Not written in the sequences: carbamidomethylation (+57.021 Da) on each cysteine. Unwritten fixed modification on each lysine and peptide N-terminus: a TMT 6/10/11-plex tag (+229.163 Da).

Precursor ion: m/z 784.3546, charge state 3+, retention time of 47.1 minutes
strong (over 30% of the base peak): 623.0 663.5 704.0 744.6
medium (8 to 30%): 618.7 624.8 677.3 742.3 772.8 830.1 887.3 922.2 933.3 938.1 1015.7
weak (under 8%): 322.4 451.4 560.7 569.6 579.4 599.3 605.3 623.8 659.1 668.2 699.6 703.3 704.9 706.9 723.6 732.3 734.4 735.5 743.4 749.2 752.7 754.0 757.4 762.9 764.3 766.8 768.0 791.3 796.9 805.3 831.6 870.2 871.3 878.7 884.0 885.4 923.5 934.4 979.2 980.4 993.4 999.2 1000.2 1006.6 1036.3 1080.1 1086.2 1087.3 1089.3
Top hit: EM[+15.9949]VEGMGGTQSEQYQEFR
Conf.: fairly confident
Modified residues: oxidation on M2
Chemical formula: C95[13C]4H152N25[15N]O36S2
Error: +0.5 ppm
Bonds covered: 10 of 17
Species: Homo sapiens
Neutral mass: 2350.042 Da
Explained peaks:
- y4, 579.4
- b3, 605.3
- b10-H2O++ or b10-NH3++, 624.8
- b11++, 677.3
- b4, 734.4
- b4 iso1, 735.5
- y5, 742.3
- y5 iso1, 743.4
- b5, 791.3
- b14++, 887.3
- b6, 922.2
- y16++, 923.5
- b16++, 1015.7
- b8, 1036.3

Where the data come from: Origin (species): Homo sapiens. Sample conditions: run type: fraction series; material: hiPSC-derived pancreatic endocrine cells and adult pancreatic islets (mixed in TMT pool); extract: basic pH reversed-phase peptide fraction. The proteins were cleaved with trypsin. Measured on Orbitrap Fusion (CID). Fragment m/z values are accurate only to about 0.5.